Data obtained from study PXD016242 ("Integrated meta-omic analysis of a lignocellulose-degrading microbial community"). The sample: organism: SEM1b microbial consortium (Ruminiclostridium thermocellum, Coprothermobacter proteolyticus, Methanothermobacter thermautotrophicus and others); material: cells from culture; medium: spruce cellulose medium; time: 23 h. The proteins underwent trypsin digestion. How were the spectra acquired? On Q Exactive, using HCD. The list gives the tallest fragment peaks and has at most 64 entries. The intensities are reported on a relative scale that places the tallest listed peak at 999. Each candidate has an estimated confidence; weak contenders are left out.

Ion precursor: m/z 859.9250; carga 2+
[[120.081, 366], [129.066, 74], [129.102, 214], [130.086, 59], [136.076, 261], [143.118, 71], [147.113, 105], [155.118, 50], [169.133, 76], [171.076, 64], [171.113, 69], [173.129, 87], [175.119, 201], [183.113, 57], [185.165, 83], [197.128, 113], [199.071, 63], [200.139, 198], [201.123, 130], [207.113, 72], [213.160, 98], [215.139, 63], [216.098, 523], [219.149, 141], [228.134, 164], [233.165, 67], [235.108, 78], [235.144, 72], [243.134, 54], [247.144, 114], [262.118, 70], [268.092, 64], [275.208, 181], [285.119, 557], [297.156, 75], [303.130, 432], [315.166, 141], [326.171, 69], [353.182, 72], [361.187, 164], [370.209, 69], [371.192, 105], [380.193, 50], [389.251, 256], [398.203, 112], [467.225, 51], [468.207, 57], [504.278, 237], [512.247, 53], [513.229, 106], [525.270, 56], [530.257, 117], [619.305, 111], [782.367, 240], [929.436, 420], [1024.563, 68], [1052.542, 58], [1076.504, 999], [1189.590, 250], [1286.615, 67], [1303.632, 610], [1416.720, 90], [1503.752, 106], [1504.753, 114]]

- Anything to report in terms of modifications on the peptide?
  No reportable modification.

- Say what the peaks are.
  Imm-F at 120.081, Imm-Y at 136.076, int SI-CO at 173.129, y1+ at 175.119, int SI-H2O at 183.113, int LT-H2O at 197.128, b2-NH3+ at 199.071, int IN-CO at 200.139, int SI at 201.123, int LT at 215.139, b2+ at 216.098, int IN at 228.134, b3-H2O+ at 285.119, int NSI-H2O at 297.156, b3+ at 303.130, int NSI at 315.166, y3+ at 389.251, b4-H2O+ at 398.203, y4+ at 504.278, b5-H2O+ at 512.247, b5-NH3+ at 513.229, b5+ at 530.257, y5+ at 619.305, y6+ at 782.367, y7+ at 929.436, y8+ at 1076.504, y9+ at 1189.590, y10-NH3+ at 1286.615, y10+ at 1303.632, y11+ at 1416.720, y12+ at 1503.752, y12+ 13C at 1504.753

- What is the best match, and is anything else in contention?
  TNSINIFFYDDLTR, probability 99%

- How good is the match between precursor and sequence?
  Error in ppm: +2.5 (calculated m/z 859.9229).

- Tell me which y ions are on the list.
  y1, y3, y4, y5, y6, y7, y8, y9, y10, y11 and y12.

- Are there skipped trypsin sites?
  No site was missed.

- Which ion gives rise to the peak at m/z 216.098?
  The ion b2+ accounts for m/z 216.098: the first 2 residues (TN), charge 1+.